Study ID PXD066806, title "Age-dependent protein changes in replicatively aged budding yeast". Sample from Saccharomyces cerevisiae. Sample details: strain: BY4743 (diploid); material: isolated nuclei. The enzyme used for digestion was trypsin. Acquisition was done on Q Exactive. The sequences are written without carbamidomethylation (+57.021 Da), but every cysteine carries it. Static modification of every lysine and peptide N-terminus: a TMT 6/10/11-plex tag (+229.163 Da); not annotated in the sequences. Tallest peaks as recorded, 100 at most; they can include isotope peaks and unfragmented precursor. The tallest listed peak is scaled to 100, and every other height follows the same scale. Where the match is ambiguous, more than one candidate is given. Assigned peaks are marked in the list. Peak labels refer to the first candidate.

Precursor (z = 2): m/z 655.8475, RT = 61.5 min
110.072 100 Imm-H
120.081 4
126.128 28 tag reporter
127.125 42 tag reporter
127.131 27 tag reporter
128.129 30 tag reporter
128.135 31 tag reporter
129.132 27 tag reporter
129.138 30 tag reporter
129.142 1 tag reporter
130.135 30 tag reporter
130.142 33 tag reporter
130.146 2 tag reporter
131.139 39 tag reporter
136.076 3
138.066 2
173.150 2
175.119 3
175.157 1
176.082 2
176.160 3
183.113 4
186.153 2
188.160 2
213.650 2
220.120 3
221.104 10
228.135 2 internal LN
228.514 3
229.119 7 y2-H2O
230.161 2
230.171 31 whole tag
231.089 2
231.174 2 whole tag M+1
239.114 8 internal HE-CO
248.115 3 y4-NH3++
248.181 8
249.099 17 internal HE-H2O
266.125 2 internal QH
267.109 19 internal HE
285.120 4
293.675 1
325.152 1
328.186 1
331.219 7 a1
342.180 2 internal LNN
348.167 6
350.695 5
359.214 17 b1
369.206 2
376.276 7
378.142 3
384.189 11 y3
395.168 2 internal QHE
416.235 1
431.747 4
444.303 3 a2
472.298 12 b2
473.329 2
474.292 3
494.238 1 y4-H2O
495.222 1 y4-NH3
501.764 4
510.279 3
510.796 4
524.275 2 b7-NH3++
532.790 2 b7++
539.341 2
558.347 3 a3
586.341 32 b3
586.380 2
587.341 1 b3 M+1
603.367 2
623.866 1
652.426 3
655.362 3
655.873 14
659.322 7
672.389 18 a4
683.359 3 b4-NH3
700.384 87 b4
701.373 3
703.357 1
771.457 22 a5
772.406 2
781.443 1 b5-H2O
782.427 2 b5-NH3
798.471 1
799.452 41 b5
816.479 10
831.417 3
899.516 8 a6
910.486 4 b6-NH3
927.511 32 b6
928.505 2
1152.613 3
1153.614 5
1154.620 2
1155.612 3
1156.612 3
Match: ELNNVQHEV
Conf.: 99%
Calculated monoisotopic mass: 1309.6829 Da
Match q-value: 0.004
Species: Saccharomyces cerevisiae
Specificity: one end was not made by the enzyme
Stretches of unproven order: E8-V9